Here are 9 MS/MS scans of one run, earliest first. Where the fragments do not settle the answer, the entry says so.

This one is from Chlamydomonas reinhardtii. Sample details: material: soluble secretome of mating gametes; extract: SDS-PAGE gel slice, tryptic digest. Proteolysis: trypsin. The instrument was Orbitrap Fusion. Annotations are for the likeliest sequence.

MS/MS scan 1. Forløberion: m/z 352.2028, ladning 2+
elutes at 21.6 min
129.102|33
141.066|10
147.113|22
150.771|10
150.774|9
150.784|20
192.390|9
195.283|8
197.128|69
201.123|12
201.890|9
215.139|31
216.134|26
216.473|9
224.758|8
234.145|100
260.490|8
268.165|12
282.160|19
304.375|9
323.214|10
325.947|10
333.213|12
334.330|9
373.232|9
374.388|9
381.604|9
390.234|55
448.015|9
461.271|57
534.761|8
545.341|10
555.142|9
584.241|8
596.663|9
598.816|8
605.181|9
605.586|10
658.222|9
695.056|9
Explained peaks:
mz,ion
234.145,y2
461.271,y5
390.234,y4
129.102,y1-H2O
215.139,a2
216.134,y2-H2O
147.113,y1
333.213,y3
Putative peptide: ELAGVSK 0.99
Modified residues: none
Formula: C30H54N8O11

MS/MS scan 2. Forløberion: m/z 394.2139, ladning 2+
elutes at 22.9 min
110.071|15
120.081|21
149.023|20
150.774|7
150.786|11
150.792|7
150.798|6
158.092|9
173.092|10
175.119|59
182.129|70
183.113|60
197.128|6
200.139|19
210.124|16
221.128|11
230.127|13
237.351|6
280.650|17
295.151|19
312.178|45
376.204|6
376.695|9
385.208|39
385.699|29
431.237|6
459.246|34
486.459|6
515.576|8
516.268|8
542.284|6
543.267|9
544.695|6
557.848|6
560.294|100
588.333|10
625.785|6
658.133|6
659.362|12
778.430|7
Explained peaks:
mz,ion
560.294,y5
175.119,y1
385.208,p-H2O++
385.699,p-NH3++
200.139,a2
280.650,y5++
210.124,b2-H2O
659.362,y6
543.267,y5-NH3
158.092,y1-NH3
Putative peptide: QVAGWAR 0.55

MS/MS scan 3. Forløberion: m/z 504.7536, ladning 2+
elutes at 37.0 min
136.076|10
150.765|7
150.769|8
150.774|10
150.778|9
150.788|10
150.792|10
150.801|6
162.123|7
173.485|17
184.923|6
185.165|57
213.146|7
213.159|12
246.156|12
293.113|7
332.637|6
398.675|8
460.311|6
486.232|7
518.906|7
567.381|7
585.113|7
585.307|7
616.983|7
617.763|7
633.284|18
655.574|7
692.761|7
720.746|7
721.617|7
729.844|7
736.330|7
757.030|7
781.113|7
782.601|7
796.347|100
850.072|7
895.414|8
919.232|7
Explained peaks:
mz,ion
796.347,y6
185.165,a2
633.284,y5
213.159,b2
246.156,y2
136.076,immonium Y
398.675,y6++
895.414,y7
486.232,y4-H2O
293.113,int YE
Putative peptide: LVYEEEAR 0.70

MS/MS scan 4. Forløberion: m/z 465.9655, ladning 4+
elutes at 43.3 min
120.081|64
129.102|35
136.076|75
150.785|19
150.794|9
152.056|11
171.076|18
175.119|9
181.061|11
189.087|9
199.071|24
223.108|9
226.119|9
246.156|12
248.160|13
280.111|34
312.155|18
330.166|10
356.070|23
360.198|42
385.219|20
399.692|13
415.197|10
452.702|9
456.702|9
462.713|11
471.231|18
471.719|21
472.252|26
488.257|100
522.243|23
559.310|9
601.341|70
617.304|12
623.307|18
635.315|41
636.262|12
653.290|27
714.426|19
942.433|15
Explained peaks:
mz,ion
136.076,immonium Y
120.081,immonium F
635.315,y5
129.102,y1-H2O
653.290,b6-H2O
472.252,y4
199.071,b2-H2O
522.243,y9++
471.719,y8++
385.219,y3
942.433,y8
399.692,y6++
248.160,y2
617.304,y5-H2O
462.713,y8-H2O++
189.087,a2
Putative peptide: ESDKPNFTGSYYSHTK 0.90
Modified residues: none
Formula: C82H117N21O29

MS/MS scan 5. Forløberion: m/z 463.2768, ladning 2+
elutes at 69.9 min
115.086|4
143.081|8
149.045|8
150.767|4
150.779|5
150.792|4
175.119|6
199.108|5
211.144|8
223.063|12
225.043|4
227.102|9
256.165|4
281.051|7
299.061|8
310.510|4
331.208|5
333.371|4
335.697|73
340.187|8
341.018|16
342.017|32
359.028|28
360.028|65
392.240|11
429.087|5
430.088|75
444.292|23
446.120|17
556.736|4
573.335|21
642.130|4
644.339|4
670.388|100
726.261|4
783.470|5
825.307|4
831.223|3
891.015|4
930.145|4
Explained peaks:
mz,ion
670.388,y6
335.697,y6++
444.292,y4
573.335,y5
392.240,y7++
227.102,int PE
340.187,int LPE
211.144,int LP
143.081,b2
175.119,y1
783.470,y7
331.208,y3
199.108,int PE-CO
256.165,b3
115.086,a2
Putative peptide: AALPELVGR 0.99
Modified residues: none
Formula: C41H72N12O12

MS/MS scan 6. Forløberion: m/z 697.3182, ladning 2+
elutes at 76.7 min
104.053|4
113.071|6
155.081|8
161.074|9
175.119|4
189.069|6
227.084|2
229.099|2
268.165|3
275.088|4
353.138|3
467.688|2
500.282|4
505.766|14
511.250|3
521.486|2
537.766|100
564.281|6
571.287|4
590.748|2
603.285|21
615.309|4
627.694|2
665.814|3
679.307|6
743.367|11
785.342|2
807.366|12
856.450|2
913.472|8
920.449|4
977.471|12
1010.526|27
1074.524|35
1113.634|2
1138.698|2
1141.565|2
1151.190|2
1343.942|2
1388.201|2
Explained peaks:
mz,ion
537.766,y9++
1074.524,y9
1010.526,y9-CH4SO
603.285,y10++
505.766,y9-CH4SO++
977.471,y8
807.366,y6
743.367,y6-CH4SO
161.074,a2
913.472,y8-CH4SO
155.081,int PG
189.069,b2
564.281,y4
679.307,y5
175.119,y1
104.053,immonium M
920.449,y7
615.309,y5-CH4SO
571.287,y10-CH4SO++
500.282,y4-CH4SO
268.165,int PGI
511.250,int PGIQD
1141.565,y10-CH4SO
229.099,int MP
856.450,y7-CH4SO
Putative peptide: GMMPGIQDM(ox)LER 0.99
Modified residues: oxidation on M9
Formula: C56H96N16O19S3

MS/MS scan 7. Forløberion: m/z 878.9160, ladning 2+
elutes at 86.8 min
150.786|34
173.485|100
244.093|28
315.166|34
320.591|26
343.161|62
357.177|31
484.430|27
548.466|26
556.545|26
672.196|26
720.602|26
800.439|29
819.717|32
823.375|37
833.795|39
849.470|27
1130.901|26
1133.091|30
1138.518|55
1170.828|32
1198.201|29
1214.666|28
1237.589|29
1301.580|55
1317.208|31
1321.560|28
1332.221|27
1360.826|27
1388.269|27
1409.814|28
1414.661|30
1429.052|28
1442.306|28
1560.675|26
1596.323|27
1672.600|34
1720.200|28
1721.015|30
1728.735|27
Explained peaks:
mz,ion
343.161,b4
1301.580,y11
1138.518,y10
823.375,y7
315.166,y3-NH3
1414.661,y12
1237.589,y11-CH4SO
244.093,b3
Putative peptide: GADVIYTDVWASM(ox)GQK 0.90
Modified residues: oxidation on M13
Formula: C77H117N19O26S

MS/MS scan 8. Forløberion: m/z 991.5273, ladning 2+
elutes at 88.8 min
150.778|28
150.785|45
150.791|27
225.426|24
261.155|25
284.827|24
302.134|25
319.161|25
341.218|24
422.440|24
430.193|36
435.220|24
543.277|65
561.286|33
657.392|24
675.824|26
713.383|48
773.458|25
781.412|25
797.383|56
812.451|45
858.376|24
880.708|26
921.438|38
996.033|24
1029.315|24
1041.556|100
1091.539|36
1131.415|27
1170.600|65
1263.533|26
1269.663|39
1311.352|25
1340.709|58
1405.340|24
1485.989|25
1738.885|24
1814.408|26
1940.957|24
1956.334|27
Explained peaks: no assignments
Putative peptide: no peptide assigned

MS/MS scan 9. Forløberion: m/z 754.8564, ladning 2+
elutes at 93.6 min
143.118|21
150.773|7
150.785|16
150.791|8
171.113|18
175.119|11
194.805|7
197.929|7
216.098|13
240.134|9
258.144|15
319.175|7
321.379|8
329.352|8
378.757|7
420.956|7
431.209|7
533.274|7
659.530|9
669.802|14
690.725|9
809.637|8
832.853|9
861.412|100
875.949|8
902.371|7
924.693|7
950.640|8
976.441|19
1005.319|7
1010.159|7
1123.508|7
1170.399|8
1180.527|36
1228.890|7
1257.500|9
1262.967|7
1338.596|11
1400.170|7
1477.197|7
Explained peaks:
mz,ion
861.412,y7
1180.527,y10
143.118,a2
976.441,y8
171.113,b2
258.144,b3
669.802,y12++
216.098,int SAG
1338.596,y12
175.119,y1
240.134,b3-H2O
533.274,b6
431.209,y7++
1123.508,y9
Putative peptide: AVSAGFDPETMLDR 0.99
Modified residues: none
Formula: C64H101N17O23S